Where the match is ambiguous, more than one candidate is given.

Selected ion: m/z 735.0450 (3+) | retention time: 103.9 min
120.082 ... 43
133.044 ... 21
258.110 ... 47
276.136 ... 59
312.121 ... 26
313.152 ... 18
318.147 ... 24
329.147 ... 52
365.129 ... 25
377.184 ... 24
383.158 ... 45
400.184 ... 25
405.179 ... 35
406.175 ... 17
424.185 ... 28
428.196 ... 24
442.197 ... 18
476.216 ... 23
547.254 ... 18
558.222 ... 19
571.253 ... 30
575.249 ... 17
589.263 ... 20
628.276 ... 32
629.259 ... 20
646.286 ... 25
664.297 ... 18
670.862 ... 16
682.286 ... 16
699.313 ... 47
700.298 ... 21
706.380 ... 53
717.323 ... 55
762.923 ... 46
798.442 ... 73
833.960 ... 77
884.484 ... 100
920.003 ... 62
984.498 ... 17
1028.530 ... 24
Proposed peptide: FGC[+57.0215]ATAAIAVTRPGTAPAMPSR, probability 0.90
Mass error: +4.3 ppm | Backbone bonds with an ion: 9 of 21 | Species: Rhizobium etli | Neutral mass: 2202.113 Da | Residues whose order the peaks leave open: G2-C3, V10-R12, P13-R22
Fragment annotation: 120.082: Imm-F | 133.044: Imm-C(cam) | 365.129: b3+ | 670.862: y13++ | 706.380: y14++ | 762.923: y15++ | 798.442: y16++ | 833.960: y17++ | 884.484: y18++ | 920.003: y19++ | 984.498: y10+ | 1028.530: y21++

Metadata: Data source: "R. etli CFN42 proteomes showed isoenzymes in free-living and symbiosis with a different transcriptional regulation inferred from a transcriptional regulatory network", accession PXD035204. Sample origin: Rhizobium etli CFN 42. Sample details: strain: CFN42; material: bacteroids from root nodules; setting: symbiosis with Phaseolus vulgaris; time: 18 days post-inoculation. Peptides were generated by digestion with trypsin. Spectra from LTQ, fragmentation method HCD.